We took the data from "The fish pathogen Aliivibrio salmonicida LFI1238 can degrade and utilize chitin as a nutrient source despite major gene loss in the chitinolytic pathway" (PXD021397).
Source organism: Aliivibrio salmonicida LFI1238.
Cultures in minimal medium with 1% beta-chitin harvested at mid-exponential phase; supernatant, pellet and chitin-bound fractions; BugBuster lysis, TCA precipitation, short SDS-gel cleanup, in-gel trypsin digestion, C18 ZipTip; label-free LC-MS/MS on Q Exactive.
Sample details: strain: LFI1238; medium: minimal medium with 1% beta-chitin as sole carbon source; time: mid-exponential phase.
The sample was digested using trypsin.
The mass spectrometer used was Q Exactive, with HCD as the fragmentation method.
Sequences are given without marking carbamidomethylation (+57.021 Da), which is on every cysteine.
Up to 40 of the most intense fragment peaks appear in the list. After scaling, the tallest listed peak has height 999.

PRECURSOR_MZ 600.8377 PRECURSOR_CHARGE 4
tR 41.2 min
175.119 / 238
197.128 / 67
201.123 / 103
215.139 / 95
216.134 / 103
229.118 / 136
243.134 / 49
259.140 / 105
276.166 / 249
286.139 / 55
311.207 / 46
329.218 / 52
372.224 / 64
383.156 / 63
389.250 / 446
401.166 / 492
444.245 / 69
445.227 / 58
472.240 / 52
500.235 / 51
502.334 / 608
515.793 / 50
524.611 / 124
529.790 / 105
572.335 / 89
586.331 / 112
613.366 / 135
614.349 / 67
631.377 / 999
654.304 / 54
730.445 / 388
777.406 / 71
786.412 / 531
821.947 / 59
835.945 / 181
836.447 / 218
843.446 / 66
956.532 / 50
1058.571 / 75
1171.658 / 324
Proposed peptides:
#1 SKLDGLLGHHIPSTDVVEILTR (confident)
Chemical formula: C106H178N30O33
Monoisotopic mass: 2399.3173 Da
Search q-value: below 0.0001
From protein: Phenylalanine--tRNA ligase beta subunit (pheT, B6EN07)
Species: Aliivibrio salmonicida
Observed mass: 2399.322 Da
Residues whose order the peaks leave open: S1-K2, G5-L6, L7-H10, P12-D15
Peak annotations:
175.119 / 238 y1
197.128 / 67 internal LT-H2O
201.123 / 103 internal LD-CO
215.139 / 95 internal LT
216.134 / 103 b2
229.118 / 136 internal LD
243.134 / 49 internal EI
259.140 / 105 y2-NH3
276.166 / 249 y2
286.139 / 55 internal LDG
311.207 / 46 b3-H2O
329.218 / 52 b3
372.224 / 64 y3-NH3
383.156 / 63 ?
389.250 / 446 y3
401.166 / 492 internal PSTD
444.245 / 69 b4
445.227 / 58 internal LGHH
472.240 / 52 ?
500.235 / 51 internal PSTDV
502.334 / 608 y4
515.793 / 50 ?
524.611 / 124 b15 3+
529.790 / 105 b10 2+
572.335 / 89 ?
586.331 / 112 b11 2+
613.366 / 135 y5-H2O
614.349 / 67 b6
631.377 / 999 y5
654.304 / 54 ?
730.445 / 388 y6
777.406 / 71 b15-H2O 2+
786.412 / 531 b15 2+
821.947 / 59 ?
835.945 / 181 b16 2+
836.447 / 218 b16 2+ iso1
843.446 / 66 ?
956.532 / 50 ?
1058.571 / 75 b10
1171.658 / 324 b11